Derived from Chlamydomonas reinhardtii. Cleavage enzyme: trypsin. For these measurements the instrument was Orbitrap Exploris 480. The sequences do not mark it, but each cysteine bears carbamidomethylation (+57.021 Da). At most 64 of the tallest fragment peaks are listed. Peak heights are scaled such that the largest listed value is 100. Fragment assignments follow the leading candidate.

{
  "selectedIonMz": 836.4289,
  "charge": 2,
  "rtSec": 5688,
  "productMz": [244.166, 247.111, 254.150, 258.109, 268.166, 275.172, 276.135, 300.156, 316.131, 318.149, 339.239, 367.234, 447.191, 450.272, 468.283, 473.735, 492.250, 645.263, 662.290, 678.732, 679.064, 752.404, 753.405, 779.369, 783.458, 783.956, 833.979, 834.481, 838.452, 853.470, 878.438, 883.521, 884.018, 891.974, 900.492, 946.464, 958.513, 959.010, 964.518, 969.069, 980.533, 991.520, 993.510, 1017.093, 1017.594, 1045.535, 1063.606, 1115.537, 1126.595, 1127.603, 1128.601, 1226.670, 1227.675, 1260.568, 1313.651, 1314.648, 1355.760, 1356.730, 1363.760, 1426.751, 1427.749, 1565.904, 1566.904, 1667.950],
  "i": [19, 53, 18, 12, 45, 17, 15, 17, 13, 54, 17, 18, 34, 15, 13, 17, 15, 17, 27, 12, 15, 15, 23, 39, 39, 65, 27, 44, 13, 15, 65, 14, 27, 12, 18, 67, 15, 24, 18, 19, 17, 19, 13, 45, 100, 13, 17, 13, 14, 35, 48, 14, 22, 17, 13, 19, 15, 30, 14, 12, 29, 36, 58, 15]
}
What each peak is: {"244.166": "y2 +PK", "492.250": "y4 +M[Oxidation]T", "752.404": "y6 +FI", "1126.595": "y9 +FQV", "247.111": "b2 +M[Oxidation]V", "318.149": "b3 +A", "447.191": "b4 +E", "254.150": "b3-CH4SO"}
Call: M[Oxidation]VAEVFQVFIM[Oxidation]TPK
Estimated probability: 90%
Molecular formula: C77H122N16O21S2
Theoretical neutral mass: 1670.8412 Da
Precursor error: +1.2 ppm
Backbone bonds with an ion: 7 of 13
Observed mass: 1670.843 Da
Order taken from the database: M1-V2, F6-V8, F9-I10, M11-T12, P13-K14